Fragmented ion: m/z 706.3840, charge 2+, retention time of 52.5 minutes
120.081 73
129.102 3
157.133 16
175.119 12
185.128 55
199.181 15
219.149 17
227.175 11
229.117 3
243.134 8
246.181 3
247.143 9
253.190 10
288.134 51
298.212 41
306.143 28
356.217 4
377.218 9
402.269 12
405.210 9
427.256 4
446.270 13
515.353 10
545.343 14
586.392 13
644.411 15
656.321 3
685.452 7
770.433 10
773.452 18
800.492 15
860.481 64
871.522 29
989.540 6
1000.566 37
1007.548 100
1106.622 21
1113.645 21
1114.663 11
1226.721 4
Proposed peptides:
- ASFVFSEVVTGLR	99%
Chemical formula: C65H102N16O19
Matched intensity: 58%
Cleavages seen: 8 of 12
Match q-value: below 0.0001
Protein match: Cell division protein FtsX (RAM_06355, A0A9R0U6N7)
Taxon: Amycolatopsis mediterranei
Observed mass: 1410.753 Da
Order taken from the database: A1-F3, T10-L12
Annotated peaks:
120.08  Imm-F
175.12  y1
219.15  int FV-CO
229.12  int EV
247.14  int FV
288.13  b3-H2O
306.14  b3
377.22  a4
405.21  b4
446.27  y4
545.34  y5
644.41  y6
773.45  y7
860.48  y8
989.54  y9-H2O
1007.55  y9
1106.62  y10
Another precursor seems to contribute: IALLEADVALGVVK [z=2] - b2 185.13, y2 246.18, b3 298.21, y4 402.27, y5 515.35, y6 586.39, y9 871.52, y10 1000.57, y11 1113.65

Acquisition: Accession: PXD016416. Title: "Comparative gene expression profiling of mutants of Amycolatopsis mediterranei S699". Sample: Amycolatopsis mediterranei S699. Conditions of this sample: material: cells. The digesting enzyme was trypsin. MS instrument: Q Exactive.